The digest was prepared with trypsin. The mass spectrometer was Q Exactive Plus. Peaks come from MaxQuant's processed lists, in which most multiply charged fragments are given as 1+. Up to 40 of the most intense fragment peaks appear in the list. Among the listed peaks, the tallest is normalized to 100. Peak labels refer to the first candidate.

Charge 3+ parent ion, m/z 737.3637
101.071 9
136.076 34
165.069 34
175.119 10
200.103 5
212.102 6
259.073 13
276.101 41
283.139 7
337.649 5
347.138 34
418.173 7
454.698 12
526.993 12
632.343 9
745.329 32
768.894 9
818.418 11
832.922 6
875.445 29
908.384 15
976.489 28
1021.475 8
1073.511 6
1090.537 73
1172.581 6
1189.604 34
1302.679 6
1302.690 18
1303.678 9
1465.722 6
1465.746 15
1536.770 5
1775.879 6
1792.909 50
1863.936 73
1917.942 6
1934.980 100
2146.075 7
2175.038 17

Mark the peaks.
175.119 y(1), 632.343 y(6), 818.418 y(7), 875.445 y(8), 976.489 y(9), 1090.537 y(10), 1189.604 y(11), 1302.690 y(12), 1465.746 y(13), 1536.770 y(14), 768.894 y(14)++, 832.922 y(15)++, 1792.909 y(17), 1863.936 y(18), 1934.980 y(19), 276.101 b(2), 347.138 b(3), 418.173 b(4), 745.329 b(8), 908.384 b(9), 1021.475 b(10), 1073.511 y(10)-NH3, 1172.581 y(11)-NH3, 1775.879 y(17)-NH3, 1917.942 y(19)-NH3, 212.102 b(2)-CH4SO, 259.073 b(2)-NH3, 283.139 b(3)-CH4SO, 200.103 int. QA, 101.071 immonium Q, 136.076 immonium Y

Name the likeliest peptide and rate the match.
#1 M[Oxidation]QAAGAQAYLVNTGWNGTGKR 99%